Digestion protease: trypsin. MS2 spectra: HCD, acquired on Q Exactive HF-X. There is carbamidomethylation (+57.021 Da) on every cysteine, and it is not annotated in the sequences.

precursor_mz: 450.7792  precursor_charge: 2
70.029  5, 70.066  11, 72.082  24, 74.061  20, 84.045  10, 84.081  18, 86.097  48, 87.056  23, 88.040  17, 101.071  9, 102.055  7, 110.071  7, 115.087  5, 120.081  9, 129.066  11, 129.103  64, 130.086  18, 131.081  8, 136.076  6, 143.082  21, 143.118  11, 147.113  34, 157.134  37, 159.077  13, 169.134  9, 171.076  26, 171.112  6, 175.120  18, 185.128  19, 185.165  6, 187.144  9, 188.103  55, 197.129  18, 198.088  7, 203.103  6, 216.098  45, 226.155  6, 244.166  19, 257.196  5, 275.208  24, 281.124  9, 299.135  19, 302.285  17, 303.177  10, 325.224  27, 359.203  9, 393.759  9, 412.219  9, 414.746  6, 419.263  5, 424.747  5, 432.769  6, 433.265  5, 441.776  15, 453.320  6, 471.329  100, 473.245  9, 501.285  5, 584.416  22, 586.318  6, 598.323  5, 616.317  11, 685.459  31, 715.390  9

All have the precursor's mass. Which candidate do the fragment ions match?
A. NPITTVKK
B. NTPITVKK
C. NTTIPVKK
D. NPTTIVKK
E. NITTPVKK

Answer: C

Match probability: 0.99
Annotated peaks: imm P = 70.07; imm V = 72.08; imm T = 74.06; imm K-NH3 = 84.08; imm L/I = 86.10; a(1) = 87.06; y(1)-H2O = 129.10; y(1)-NH3 = 130.09; y(1) = 147.11; PV-CO internal = 169.13; a(2) = 188.10; PV internal = 197.13; b(2)-H2O = 198.09; TT internal = 203.10; b(2) = 216.10; y(2)-H2O = 257.20; y(2) = 275.21; b(3)-H2O = 299.14; PVK internal = 325.22; y(7)++ = 393.76; b(4)-H2O = 412.22; precursor-H2O++ = 441.78; y(4)-H2O = 453.32; y(4) = 471.33; y(5) = 584.42; y(6) = 685.46